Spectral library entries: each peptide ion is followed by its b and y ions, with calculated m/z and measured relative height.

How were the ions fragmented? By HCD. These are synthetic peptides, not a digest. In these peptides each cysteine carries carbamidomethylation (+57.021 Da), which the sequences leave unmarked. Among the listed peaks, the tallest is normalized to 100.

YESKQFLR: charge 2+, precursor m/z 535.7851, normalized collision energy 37
175.119 <34>(y1)  288.203 <11>(y2)  293.113 <30>(b2)  346.216 <8>(y5²⁺)  380.145 <3>(b3)  389.732 <18>(y6²⁺)  435.271 <40>(y3)  454.253 <5>(y7²⁺)  563.330 <75>(y4)  636.299 <2>(b5)
691.425 <22>(y5)  778.457 <100>(y6)  907.500 <25>(y7)

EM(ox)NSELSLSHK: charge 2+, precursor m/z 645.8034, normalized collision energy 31
147.113 <18>(y1)  277.085 <31>(b2)  284.172 <38>(y2)  371.204 <58>(y3)  391.128 <7>(b3)  450.743 <2>(y8²⁺)  478.160 <4>(b4)  484.288 <28>(y4)  507.764 <11>(y9²⁺)  571.320 <100>(y5)
581.282 <15>(y10²⁺)  607.203 <4>(b5)  684.404 <90>(y6)  813.446 <51>(y7)  900.479 <55>(y8)  1014.521 <88>(y9)  1144.494 <2>(b10)

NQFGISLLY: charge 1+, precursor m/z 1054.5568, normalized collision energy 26
243.109 <57>(b2)  295.165 <4>(y2)  390.177 <34>(b3)  408.249 <3>(y3)  447.199 <100>(b4)  495.281 <6>(y4)  560.283 <79>(b5)  608.365 <2>(y5)  647.315 <47>(b6)  665.387 <7>(y6)
760.399 <71>(b7)  812.455 <29>(y7)  873.483 <82>(b8)  940.514 <4>(y8)

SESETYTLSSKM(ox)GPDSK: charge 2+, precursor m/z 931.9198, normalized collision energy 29
147.113 <12>(y1)  217.082 <56>(b2)  234.145 <88>(y2)  304.114 <19>(b3)  433.157 <12>(b4)  446.225 <12>(y4)  503.246 <44>(y5)  534.204 <25>(b5)  650.281 <31>(y6)  665.321 <12>(y12²⁺)
697.268 <6>(b6)  715.845 <31>(y13²⁺)  778.376 <19>(y7)  798.315 <12>(b7)  823.883 <50>(y15²⁺)  865.408 <44>(y8)  952.440 <100>(y9)  1065.525 <56>(y10)  1166.572 <88>(y11)  1329.635 <44>(y12)
1360.594 <6>(b12)  1430.683 <25>(y13)  1629.695 <25>(b15)

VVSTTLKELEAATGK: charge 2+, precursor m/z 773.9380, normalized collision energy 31
147.113 <38>(y1)  199.144 <40>(b2)  204.134 <39>(y2)  286.176 <16>(b3)  305.182 <44>(y3)  376.219 <20>(y4)  387.224 <18>(b4)  447.256 <21>(y5)  473.764 <5>(y9²⁺)  488.271 <6>(b5)
530.306 <9>(y10²⁺)  550.814 <2>(b10²⁺)  576.299 <12>(y6)  580.830 <16>(y11²⁺)  586.332 <4>(b11²⁺)  601.356 <6>(b6)  631.354 <19>(y12²⁺)  672.374 <1>(b13²⁺)  674.870 <100>(y13²⁺)  689.383 <16>(y7)
700.885 <3>(b14²⁺)  724.404 <30>(y14²⁺)  818.425 <33>(y8)  858.493 <9>(b8)  946.520 <45>(y9)  971.577 <7>(b9)  1059.604 <26>(y10)  1160.652 <19>(y11)  1171.657 <7>(b11)  1242.694 <9>(b12)
1261.700 <7>(y12)  1343.742 <3>(b13)  1348.732 <32>(y13)

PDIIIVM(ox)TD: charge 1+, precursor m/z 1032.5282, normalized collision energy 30
213.087 <29>(b2)  326.171 <100>(b3)  382.128 <11>(y3)  439.255 <97>(b4)  481.196 <6>(y4)  552.339 <48>(b5)  651.408 <18>(b6)  798.443 <5>(b7)

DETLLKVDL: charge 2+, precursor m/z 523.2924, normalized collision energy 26
132.102 <23>(y1)  245.077 <100>(b2)  247.129 <29>(y2)  346.124 <47>(b3)  346.197 <6>(y3)  350.734 <3>(y6²⁺)  401.258 <11>(y7²⁺)  457.745 <5>(b8²⁺)  459.209 <15>(b4)  474.292 <48>(y4)
572.293 <11>(b5)  587.376 <99>(y5)  700.460 <52>(y6)  799.456 <19>(b7)  801.508 <89>(y7)  914.483 <28>(b8)

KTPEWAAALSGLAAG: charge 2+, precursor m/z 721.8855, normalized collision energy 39
147.076 <56>(y2)  218.114 <24>(y3)  230.150 <22>(b2)  327.203 <8>(b3)  392.703 <16>(b7²⁺)  428.222 <34>(b8²⁺)  456.245 <13>(b4)  484.764 <9>(b9²⁺)  528.280 <8>(b10²⁺)  556.790 <6>(b11²⁺)
642.325 <11>(b5)  713.362 <25>(b6)  784.399 <55>(b7)  855.436 <100>(b8)  968.520 <25>(b9)  1055.552 <7>(b10)  1112.573 <86>(b11)  1225.658 <7>(b12)

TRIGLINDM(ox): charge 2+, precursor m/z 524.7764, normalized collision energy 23
166.053 <63>(y1)  258.156 <20>(b2)  281.080 <54>(y2)  371.240 <11>(b3)  384.740 <1>(b7²⁺)  395.123 <58>(y3)  428.262 <7>(b4)  442.253 <17>(b8²⁺)  508.207 <28>(y4)  541.346 <53>(b5)
621.291 <5>(y5)  654.430 <100>(b6)  678.313 <11>(y6)  768.473 <61>(b7)  791.397 <21>(y7)  883.500 <66>(b8)

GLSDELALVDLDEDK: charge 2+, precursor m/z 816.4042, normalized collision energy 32
147.113 <34>(y1)  171.113 <28>(b2)  258.145 <14>(b3)  262.140 <20>(y2)  373.172 <23>(b4)  502.214 <10>(b5)  506.209 <27>(y4)  619.293 <28>(y5)  686.336 <14>(b7)  734.320 <67>(y6)
787.893 <10>(y14²⁺)  833.389 <69>(y7)  946.473 <80>(y8)  1017.510 <100>(y9)  1130.594 <52>(y10)  1241.626 <8>(b12)  1259.637 <16>(y11)  1374.663 <10>(y12)  1461.696 <25>(y13)

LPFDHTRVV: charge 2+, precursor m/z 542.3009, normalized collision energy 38
118.086 <5>(y1)  211.144 <27>(b2)  217.155 <6>(y2)  306.185 <17>(y5²⁺)  363.698 <16>(y6²⁺)  373.256 <9>(y3)  437.233 <21>(y7²⁺)  474.303 <30>(y4)  485.759 <56>(y8²⁺)  611.362 <100>(y5)
726.389 <84>(y6)  873.458 <97>(y7)  970.510 <34>(y8)

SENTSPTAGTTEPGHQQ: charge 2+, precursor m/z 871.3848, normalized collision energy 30
147.076 <5>(y1)  217.082 <17>(b2)  275.135 <5>(y2)  331.125 <12>(b3)  412.194 <10>(y3)  432.173 <13>(b4)  469.215 <3>(y4)  519.205 <8>(b5)  563.760 <1>(y11²⁺)  566.268 <100>(y5)
612.286 <20>(y12²⁺)  616.257 <2>(b6)  655.802 <4>(y13²⁺)  695.311 <7>(y6)  717.305 <2>(b7)  734.321 <1>(b15²⁺)  788.342 <2>(b8)  796.358 <8>(y7)  897.406 <7>(y8)  954.428 <25>(y9)
1025.465 <14>(y10)  1126.512 <7>(y11)  1176.501 <2>(b12)  1223.565 <77>(y12)  1310.597 <14>(y13)  1411.645 <4>(y14)

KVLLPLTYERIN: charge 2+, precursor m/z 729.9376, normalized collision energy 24
228.171 <9>(b2)  341.255 <11>(b3)  402.246 <3>(y3)  454.339 <64>(b4)  503.272 <9>(y8²⁺)  531.289 <2>(y4)  551.392 <2>(b5)  559.814 <3>(y9²⁺)  607.369 <3>(b10²⁺)  616.356 <1>(y10²⁺)
663.911 <8>(b11²⁺)  665.890 <1>(y11²⁺)  694.352 <4>(y5)  765.523 <2>(b7)  795.400 <5>(y6)  908.484 <4>(y7)  928.587 <1>(b8)  1005.536 <100>(y8)  1118.620 <12>(y9)  1231.704 <14>(y10)
1330.773 <4>(y11)

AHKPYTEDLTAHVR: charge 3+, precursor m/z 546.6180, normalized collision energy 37
175.119 <30>(y1)  206.127 <9>(y3²⁺)  209.103 <100>(b2)  241.645 <9>(y4²⁺)  274.187 <10>(y2)  292.169 <9>(y5²⁺)  337.198 <12>(b3)  411.246 <26>(y3)  471.719 <14>(b8²⁺)  482.283 <49>(y4)
583.331 <79>(y5)  602.801 <3>(y10²⁺)  651.328 <10>(y11²⁺)  696.415 <36>(y6)  715.375 <7>(y12²⁺)  811.442 <33>(y7)  827.405 <3>(b7)  940.485 <22>(y8)  942.432 <8>(b8)  1041.532 <36>(y9)
1204.596 <15>(y10)  1301.648 <3>(y11)